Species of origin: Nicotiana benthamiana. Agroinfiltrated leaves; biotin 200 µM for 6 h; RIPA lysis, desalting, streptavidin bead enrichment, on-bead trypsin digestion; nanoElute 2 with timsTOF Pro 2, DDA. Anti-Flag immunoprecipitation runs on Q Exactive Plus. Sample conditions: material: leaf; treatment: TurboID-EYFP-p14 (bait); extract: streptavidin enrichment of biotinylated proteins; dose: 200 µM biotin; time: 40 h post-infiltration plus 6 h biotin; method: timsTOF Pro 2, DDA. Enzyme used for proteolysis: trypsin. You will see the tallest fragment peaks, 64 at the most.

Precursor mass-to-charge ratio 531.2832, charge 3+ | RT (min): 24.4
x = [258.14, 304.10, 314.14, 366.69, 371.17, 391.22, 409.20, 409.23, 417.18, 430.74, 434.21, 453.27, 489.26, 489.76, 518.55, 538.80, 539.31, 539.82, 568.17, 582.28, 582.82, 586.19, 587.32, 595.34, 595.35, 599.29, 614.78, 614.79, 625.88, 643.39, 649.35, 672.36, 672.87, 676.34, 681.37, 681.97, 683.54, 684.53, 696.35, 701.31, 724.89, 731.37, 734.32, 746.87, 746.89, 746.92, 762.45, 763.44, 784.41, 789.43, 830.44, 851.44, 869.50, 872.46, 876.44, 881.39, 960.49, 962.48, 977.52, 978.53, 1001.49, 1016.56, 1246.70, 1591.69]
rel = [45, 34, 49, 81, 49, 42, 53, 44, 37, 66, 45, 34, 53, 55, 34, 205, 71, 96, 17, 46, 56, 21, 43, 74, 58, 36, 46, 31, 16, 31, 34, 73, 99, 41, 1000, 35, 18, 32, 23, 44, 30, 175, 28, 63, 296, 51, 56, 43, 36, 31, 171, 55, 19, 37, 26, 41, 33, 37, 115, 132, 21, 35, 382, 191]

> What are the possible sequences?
{"VMDGLVSQLHSHIR": "99%"}

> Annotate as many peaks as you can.
649.35  y5+
762.45  y6+
977.52  y8+
489.26  y8++
538.80  y9++
595.34  y10++
1246.70  y11+
681.37  y12++
746.89  y13++
960.49  y8-NH3+
672.36  y12-H2O++
672.87  y12-NH3++
304.10  int MDG
417.18  int MDGL
489.76  y8++ 13C
978.53  y8+ 13C